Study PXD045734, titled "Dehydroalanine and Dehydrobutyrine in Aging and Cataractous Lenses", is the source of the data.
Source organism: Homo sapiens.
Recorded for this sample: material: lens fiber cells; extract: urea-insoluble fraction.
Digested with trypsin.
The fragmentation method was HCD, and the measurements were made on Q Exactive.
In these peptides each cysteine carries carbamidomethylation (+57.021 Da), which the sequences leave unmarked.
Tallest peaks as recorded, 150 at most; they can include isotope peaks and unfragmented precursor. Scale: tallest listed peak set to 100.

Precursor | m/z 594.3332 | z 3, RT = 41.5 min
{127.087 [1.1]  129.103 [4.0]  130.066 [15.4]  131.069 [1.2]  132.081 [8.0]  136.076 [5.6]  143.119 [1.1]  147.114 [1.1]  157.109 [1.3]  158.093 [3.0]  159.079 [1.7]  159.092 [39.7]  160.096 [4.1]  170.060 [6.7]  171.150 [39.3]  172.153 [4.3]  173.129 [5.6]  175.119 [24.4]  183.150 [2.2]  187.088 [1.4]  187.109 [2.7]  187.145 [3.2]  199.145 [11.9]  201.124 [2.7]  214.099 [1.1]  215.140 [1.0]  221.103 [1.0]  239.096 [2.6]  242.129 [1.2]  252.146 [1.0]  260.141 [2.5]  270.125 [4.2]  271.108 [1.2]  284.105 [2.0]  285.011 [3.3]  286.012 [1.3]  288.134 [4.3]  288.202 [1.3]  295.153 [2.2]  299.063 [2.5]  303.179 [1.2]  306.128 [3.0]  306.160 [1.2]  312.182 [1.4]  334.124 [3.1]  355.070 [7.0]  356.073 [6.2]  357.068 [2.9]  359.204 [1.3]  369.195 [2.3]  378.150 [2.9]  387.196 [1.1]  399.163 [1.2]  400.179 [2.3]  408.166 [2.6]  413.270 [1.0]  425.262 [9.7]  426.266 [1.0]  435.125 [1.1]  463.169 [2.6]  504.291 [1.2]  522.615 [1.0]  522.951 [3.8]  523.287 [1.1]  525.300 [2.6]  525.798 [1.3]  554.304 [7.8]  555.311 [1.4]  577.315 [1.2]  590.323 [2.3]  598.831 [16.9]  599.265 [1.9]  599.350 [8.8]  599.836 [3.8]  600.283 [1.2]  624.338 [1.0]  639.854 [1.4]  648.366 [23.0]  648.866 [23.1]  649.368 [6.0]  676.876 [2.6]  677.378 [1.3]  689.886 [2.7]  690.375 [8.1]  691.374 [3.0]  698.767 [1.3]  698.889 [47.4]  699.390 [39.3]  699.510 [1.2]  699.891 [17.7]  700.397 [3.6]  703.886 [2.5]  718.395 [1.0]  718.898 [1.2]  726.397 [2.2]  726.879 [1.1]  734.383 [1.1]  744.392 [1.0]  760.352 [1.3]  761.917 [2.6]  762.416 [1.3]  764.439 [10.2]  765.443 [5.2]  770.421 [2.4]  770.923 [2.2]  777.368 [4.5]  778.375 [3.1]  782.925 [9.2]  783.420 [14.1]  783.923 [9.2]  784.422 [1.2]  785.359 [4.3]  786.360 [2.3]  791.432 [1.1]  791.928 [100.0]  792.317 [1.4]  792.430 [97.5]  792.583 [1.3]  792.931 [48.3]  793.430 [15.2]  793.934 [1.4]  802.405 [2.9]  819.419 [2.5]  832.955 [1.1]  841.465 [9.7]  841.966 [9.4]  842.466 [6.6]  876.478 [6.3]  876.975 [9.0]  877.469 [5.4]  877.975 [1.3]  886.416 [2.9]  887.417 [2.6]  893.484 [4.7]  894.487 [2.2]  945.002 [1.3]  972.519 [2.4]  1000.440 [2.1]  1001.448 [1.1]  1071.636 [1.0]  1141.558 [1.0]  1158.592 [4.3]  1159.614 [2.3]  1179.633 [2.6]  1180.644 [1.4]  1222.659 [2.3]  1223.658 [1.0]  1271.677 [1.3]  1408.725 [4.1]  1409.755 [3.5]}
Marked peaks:
| m/z | ion |
|---|---|
| 791.928 | y(12) 2+ |
| 792.430 | y(12) 2+ 13C |
| 792.931 | y(12) 2+ 13C2 |
| 698.889 | y(11) 2+ |
| 159.092 | immonium W |
| 171.150 | a(2) |
| 699.390 | y(11) 2+ 13C |
| 175.119 | y(1) |
| 648.866 | y(10) 2+ 13C |
| 648.366 | y(10) 2+ |
| 699.891 | y(11) 2+ 13C2 |
| 598.831 | y(9) 2+ |
| 793.430 | y(12) 2+ 13C3 |
| 783.420 | y(12)-NH3 2+ |
| 199.145 | b(2) |
| 764.439 | y(6) |
| 425.262 | y(3) |
| 841.465 | y(13) 2+ |
| 841.966 | y(13) 2+ 13C |
| 782.925 | y(12)-H2O 2+ |
| 783.923 | y(12)-NH3 2+ 13C |
| 690.375 | y(11)-NH3 2+ |
| 554.304 | y(4) |
| 842.466 | y(13) 2+ 13C2 |
| 649.368 | y(10) 2+ 13C2 |
| 173.129 | TV-CO internal |
| 765.443 | y(6) 13C |
| 893.484 | y(7) |
| 172.153 | a(2) 13C |
| 288.134 | WT internal |
| 270.125 | WT-H2O internal |
| 160.096 | immonium W 13C |
| 700.397 | y(11) 2+ 13C3 |
| 158.093 | y(1)-NH3 |
| 201.124 | TV internal |
| 689.886 | y(11)-H2O 2+ |
| 525.300 | y(8) 2+ |
| 1179.633 | y(9)-NH3 |
| 260.141 | WT-CO internal |
| 590.323 | y(9)-NH3 2+ |
| 894.487 | y(7) 13C |
| 295.153 | y(2)-NH3 |
| 555.311 | y(4) 13C |
| 639.854 | y(10)-NH3 2+ |
| 1180.644 | y(9)-NH3 13C |
| 312.182 | y(2) |
| 525.798 | y(8) 2+ 13C |
| 157.109 | y(1)-H2O |
| 504.291 | TVFR internal |
| 784.422 | y(12)-NH3 2+ 13C2 |
| 832.955 | y(13)-NH3 2+ |
| 426.266 | y(3) 13C |
Leading candidate: VVWTVFREPIQ(+0.98)LHR
Assignment confidence: firm
PTMs: deamidation on Q11; Error: -0.4 ppm; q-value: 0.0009; Protein: Carbonic anhydrase 4 (CA4, P22748); Residues: 233-246; Protein's organism: Homo sapiens